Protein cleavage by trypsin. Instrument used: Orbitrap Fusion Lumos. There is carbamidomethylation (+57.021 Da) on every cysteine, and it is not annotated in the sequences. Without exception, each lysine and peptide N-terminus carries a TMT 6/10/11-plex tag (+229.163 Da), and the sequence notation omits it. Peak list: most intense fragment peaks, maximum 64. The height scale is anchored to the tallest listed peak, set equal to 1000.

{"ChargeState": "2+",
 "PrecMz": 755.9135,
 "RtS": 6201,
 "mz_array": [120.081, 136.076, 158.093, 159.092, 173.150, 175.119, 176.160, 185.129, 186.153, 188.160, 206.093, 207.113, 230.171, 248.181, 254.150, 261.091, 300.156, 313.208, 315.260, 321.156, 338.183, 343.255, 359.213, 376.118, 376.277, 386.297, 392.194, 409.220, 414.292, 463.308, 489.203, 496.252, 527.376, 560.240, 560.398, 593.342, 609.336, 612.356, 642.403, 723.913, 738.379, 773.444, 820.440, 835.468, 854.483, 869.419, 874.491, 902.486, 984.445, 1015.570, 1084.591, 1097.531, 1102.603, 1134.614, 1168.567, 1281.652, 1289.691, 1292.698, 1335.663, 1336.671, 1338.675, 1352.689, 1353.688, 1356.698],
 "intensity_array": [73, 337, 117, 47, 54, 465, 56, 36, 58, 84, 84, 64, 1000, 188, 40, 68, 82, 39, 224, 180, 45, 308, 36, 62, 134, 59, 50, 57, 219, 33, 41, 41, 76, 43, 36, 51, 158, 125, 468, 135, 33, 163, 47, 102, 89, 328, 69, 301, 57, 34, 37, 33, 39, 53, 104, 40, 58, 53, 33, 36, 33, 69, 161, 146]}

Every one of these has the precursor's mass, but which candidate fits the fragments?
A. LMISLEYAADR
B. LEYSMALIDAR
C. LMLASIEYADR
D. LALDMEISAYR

It is D, LALDMEISAYR. Matched b and y ions by option: 3 for A, 3 for B, 3 for C and 18 for D.

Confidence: high
What each peak is: 230.171 -> whole tag, 642.403 -> b4, 175.119 -> y1, 136.076 -> Imm-Y, 869.419 -> y7, 343.255 -> b1, 902.486 -> b6, 315.260 -> a1, 414.292 -> b2, 321.156 -> y2-NH3, 773.444 -> b5, 609.336 -> y5, 158.093 -> y1-NH3, 1168.567 -> y10, 300.156 -> internal ALD, 527.376 -> b3, 874.491 -> a6, 261.091 -> internal ME, 376.118 -> internal DME, 386.297 -> a2, 409.220 -> y3, 984.445 -> y8, 392.194 -> y3-NH3, 338.183 -> y2, 496.252 -> y4, 489.203 -> internal LDME, 1102.603 -> b8, 1084.591 -> b8-H2O, 185.129 -> internal AL, 1015.570 -> b7, 738.379 -> y6, 1097.531 -> y9